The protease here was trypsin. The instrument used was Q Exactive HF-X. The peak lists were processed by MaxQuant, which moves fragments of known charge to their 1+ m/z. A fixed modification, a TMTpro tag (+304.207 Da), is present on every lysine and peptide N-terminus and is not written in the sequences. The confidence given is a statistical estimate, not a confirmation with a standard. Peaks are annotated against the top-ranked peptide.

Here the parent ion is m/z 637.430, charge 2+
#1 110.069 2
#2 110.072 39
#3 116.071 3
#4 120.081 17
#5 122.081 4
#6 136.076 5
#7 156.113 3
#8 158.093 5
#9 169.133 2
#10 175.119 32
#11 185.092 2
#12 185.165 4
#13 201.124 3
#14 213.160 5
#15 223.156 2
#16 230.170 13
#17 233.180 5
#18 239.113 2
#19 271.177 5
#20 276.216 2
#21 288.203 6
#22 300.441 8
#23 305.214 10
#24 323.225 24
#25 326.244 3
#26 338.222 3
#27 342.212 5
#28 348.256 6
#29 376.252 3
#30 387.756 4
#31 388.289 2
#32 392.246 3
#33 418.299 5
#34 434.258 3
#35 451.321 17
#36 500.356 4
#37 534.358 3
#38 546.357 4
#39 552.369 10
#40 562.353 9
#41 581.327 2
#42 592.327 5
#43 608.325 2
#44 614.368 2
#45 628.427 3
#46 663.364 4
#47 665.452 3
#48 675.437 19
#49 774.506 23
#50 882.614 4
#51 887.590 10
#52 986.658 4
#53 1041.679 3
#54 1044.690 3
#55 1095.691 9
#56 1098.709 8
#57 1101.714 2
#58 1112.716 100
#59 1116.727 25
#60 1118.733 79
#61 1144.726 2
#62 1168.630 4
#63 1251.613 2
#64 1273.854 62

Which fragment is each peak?
  175.119 y1 +R
  288.203 y2 +I
  500.356 y4 +LV
  882.614 y8
  392.246 b1 +S
  562.353 b3 +GL
  675.437 b4 +L
  774.506 b5 +V
  887.590 b6 +L
  986.658 b7 +V
  158.093 y1-NH3
  271.177 y2-NH3
  534.358 a3
  628.427 prec-H2O++
  1273.854 prec
  305.214 intact tag

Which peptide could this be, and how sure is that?
SGLLVLVIR (confident, 99%)

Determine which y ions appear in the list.
y1, y2, y4 and y8.

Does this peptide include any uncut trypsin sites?
None were missed.

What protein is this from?
Obscurin (OBSCN, Q5VST9), residues 6162 to 6170.